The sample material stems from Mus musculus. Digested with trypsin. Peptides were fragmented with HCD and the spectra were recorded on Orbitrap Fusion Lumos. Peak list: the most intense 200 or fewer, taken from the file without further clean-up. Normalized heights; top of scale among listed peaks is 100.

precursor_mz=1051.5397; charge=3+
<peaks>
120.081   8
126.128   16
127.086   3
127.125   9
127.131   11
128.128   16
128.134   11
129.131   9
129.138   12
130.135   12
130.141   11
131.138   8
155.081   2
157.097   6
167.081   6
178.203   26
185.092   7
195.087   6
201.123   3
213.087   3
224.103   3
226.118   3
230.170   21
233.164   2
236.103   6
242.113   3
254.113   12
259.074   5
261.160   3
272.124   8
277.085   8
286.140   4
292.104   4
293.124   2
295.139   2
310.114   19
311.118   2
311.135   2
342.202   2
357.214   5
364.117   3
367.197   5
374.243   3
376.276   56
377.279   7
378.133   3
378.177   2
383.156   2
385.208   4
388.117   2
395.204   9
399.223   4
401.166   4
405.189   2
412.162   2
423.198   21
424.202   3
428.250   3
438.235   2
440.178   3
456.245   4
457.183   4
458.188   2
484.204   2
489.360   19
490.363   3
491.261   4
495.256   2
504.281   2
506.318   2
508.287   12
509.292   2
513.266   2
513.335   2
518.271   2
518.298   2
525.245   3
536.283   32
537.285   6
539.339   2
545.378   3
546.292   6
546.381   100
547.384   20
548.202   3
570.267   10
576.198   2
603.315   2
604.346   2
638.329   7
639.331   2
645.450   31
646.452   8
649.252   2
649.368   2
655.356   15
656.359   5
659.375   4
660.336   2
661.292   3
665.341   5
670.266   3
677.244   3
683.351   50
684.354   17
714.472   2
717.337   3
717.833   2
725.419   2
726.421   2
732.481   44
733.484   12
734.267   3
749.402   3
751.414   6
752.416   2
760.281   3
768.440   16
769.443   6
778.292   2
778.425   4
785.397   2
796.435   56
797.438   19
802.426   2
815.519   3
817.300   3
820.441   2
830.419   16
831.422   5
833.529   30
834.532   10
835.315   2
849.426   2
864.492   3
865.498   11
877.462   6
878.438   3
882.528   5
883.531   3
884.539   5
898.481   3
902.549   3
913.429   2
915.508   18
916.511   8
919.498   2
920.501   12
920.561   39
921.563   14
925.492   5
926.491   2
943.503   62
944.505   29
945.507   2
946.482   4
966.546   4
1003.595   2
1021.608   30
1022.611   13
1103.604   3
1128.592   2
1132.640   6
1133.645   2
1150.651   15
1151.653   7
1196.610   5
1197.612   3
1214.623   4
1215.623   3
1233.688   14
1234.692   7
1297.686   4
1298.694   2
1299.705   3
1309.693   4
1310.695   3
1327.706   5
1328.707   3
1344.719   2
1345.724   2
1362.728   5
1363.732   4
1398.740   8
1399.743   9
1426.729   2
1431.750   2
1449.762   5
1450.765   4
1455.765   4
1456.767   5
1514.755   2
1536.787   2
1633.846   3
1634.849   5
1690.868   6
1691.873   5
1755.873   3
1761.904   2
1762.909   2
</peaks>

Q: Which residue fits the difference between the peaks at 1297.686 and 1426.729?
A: With a residue mass of 129.043, glutamate (E) matches the gap of 129.043.

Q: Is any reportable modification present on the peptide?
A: Yes, record oxidation on M19 and a TMT 6/10/11-plex tag on K28.

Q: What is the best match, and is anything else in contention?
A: HGDLLFLFPSSLAGPSSEM[Oxidation]ETSTSVGLK[TMT6plex]
Reliability: 0.99

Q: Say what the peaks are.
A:
ion	m/z
y1	376.276
y2	489.360
y3	546.381
y4	645.450
y5	732.481
y6	833.529
y7	920.561
y8	1021.608
y9	1150.651
y10	1297.686
y11	1426.729
y14^2+	849.426
b2	195.087
b3	310.114
b4	423.198
b5	536.283
b6	683.351
b7	796.435
b8	943.503
b11	1214.623
b12	1327.706
b13	1398.740
b14	1455.765
y5-H2O	714.472
y6-H2O	815.519
y7-H2O	902.549
y8-H2O	1003.595
y9-H2O	1132.640
y10-CH4SO	1233.688
y11-CH4SO	1362.728
y12-CH4SO	1449.762
y13-CH4SO	1536.787
y14-CH4SO	1633.846
y15-CH4SO	1690.868
y16-CH4SO	1761.904
b3-H2O	292.104
b4-H2O	405.189
b5-H2O	518.271
b6-H2O	665.341
b7-H2O	778.425
b8-H2O	925.492
b11-H2O	1196.610
b12-H2O	1309.693
b12-H2O^2+	655.356
a4	395.204
a5	508.287
a7	768.440
a8	915.508
a12	1299.705
internal-GP-CO	127.086
internal-GP	155.081
internal-VG	157.097
internal-PS-H2O	167.081
internal-PS	185.092
internal-SL	201.123
internal-GPS-H2O	224.103
internal-AGP	226.118
internal-LF-CO	233.164
internal-GPS	242.113
internal-PSS-H2O	254.113
internal-EM[Oxidation]-H2O	259.074
internal-LF	261.160
internal-PSS	272.124
internal-EM[Oxidation]	277.085
internal-GDL	286.140
internal-DLL	342.202
internal-SVGL	357.214
internal-SEM[Oxidation]	364.117
internal-LLF	374.243
internal-M[Oxidation]ET	378.133
internal-PSSL	385.208
internal-GDLL	399.223
internal-PSSE	401.166
internal-PSSLA	456.245
internal-PSSLAG	513.266
internal-PSSEM[Oxidation]	548.202
internal-PSSEM[Oxidation]E	677.244
immonium F	120.081
whole tag	230.170
tag reporter	126.128
tag reporter	127.125
tag reporter	127.131
tag reporter	128.128
tag reporter	128.134
tag reporter	129.131
tag reporter	129.138
tag reporter	130.135
tag reporter	130.141
tag reporter	131.138
b3 M+1	311.118
y1 M+1	377.279
b4 M+1	424.202
y2 M+1	490.363
a5 M+1	509.292
b5 M+1	537.285
y3 M+1	547.384
y4 M+1	646.452
b6 M+1	684.354
y5 M+1	733.484
a7 M+1	769.443
b7 M+1	797.438
y6 M+1	834.532
a8 M+1	916.511
y7 M+1	921.563
b8-H2O M+1	926.491
b8 M+1	944.505
b8 M+2	945.507
y8 M+1	1022.611
y9-H2O M+1	1133.645
y9 M+1	1151.653
b11-H2O M+1	1197.612
b11 M+1	1215.623
y10-CH4SO M+1	1234.692
y10 M+1	1298.694
b12-H2O M+1	1310.695
b12 M+1	1328.707
y11-CH4SO M+1	1363.732
b13 M+1	1399.743
y12-CH4SO M+1	1450.765
b14 M+1	1456.767
y14-CH4SO M+1	1634.849
y15-CH4SO M+1	1691.873
y16-CH4SO M+1	1762.909

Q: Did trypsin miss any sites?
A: Missed sites: 0.